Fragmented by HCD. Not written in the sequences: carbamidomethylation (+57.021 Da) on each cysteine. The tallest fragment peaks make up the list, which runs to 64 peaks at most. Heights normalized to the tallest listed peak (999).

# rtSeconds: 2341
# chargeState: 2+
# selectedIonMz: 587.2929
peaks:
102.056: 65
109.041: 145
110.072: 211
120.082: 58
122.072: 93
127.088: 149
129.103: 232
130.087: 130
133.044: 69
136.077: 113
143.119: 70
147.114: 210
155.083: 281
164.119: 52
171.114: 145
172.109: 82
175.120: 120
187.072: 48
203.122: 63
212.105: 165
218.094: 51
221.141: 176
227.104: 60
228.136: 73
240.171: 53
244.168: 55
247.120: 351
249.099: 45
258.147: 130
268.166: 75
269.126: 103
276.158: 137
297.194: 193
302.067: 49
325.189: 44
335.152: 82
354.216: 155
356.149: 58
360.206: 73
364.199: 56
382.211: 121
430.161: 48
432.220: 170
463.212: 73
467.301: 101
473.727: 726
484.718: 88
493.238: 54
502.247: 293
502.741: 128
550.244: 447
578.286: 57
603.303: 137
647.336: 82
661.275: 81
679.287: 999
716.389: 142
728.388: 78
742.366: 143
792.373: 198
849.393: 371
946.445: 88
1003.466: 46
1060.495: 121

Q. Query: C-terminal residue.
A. Residue: arginine (R).

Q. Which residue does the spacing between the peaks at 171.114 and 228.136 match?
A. They sit 57.022 apart, and that matches glycine (G) (residue mass 57.021).

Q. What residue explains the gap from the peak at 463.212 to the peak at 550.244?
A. The residue matching the gap of 87.032 is serine (S), residue mass 87.032.

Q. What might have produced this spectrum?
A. LGGPGIESQCR, very high

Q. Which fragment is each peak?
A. 102.056 = imm E, 127.088 = GP-CO internal, 133.044 = imm C(cam), 143.119 = a2, 155.083 = GP internal, 171.114 = b2, 175.120 = y1, 212.105 = GGP internal, 228.136 = b3, 268.166 = PGI internal, 269.126 = GGPG internal, 297.194 = a4, 325.189 = b4, 335.152 = y2, 354.216 = a5, 364.199 = b5-H2O, 382.211 = b5, 463.212 = y3, 473.727 = y8^2, 493.238 = y9-H2O^2, 550.244 = y4, 578.286 = p-H2O^2, 661.275 = y5-H2O, 679.287 = y5, 792.373 = y6, 849.393 = y7, 946.445 = y8, 1003.466 = y9, 1060.495 = y10

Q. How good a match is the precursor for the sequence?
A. The m/z calculates to 587.2877, so the error is +8.9 ppm.

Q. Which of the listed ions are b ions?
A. b2, b3, b4 and b5.